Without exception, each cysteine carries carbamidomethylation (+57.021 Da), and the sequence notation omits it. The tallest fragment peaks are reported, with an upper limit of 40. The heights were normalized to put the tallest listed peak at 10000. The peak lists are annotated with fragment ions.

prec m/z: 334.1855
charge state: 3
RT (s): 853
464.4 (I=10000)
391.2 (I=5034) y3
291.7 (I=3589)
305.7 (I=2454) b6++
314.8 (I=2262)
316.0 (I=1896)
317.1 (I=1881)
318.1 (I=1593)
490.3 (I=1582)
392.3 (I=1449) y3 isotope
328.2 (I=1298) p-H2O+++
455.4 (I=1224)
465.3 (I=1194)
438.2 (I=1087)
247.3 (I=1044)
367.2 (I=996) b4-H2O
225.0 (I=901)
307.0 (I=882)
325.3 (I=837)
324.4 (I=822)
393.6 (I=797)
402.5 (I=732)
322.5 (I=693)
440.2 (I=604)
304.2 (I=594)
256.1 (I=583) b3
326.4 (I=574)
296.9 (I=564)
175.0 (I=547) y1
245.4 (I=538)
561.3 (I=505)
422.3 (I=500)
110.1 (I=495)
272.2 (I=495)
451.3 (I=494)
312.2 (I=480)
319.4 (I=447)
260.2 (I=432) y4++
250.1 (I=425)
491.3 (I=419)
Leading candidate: AALEPKESR (0.90)
PTMs: none | Molecular formula: C42H73N13O15 | Calculated monoisotopic mass: 999.5349 Da | Error: -0.2 ppm | Share of listed intensity explained: 24% | Cleavages seen: 4 of 8 | Neutral mass: 999.535 Da | Residues whose order the peaks leave open: A1-L3, E4-P5, E7-S8

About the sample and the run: Peptides were produced with trypsin as the protease. Acquisition details: instrument LTQ Orbitrap Elite, fragmentation CID. Low-resolution MS/MS; allow 0.5 m/z on fragment masses.